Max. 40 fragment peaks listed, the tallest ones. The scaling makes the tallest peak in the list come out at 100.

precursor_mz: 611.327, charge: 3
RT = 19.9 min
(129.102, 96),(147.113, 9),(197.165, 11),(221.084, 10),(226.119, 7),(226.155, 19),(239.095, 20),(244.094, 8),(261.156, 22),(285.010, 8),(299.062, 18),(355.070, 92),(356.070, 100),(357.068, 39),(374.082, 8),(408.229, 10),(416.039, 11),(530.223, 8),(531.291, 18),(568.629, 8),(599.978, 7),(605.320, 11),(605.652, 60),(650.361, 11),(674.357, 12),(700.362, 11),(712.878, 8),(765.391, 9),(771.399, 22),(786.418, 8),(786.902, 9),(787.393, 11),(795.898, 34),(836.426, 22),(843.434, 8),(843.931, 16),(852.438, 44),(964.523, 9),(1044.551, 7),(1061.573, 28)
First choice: KPTASSSRQDKEAWIK (confidence 0.90)
Modifications: none
Monoisotopic mass: 1830.9588 Da
Matched intensity: 33%
Backbone bonds with an ion: 4 of 15
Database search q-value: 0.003
Observed mass: 1830.959 Da
Explained peaks: 129.102 -> y1-H2O+, 147.113 -> y1+, 226.155 -> b2+, 568.629 -> y15+++, 605.320 -> parent-H2O+++, 605.652 -> parent-NH3+++, 674.357 -> y11++, 843.434 -> b15++, 843.931 -> y15-NH3++, 852.438 -> y15++

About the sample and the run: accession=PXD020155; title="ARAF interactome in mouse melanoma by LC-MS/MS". Organism of origin: Mus musculus. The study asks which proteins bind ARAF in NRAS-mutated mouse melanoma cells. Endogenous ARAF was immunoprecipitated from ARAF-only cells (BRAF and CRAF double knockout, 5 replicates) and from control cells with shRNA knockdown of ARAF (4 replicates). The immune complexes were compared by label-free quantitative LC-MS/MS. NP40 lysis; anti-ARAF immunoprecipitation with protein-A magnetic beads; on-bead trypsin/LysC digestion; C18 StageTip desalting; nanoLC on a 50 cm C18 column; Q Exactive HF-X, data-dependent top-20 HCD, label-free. The sample: strain: NRAS-mutated mouse melanoma cells; material: cultured melanoma cells; medium: HAM F-12 with 10% fetal bovine serum; extract: anti-ARAF immunoprecipitation, on-bead tryptic digest. The proteins were cleaved with trypsin. Acquired on Q Exactive HF-X with HCD.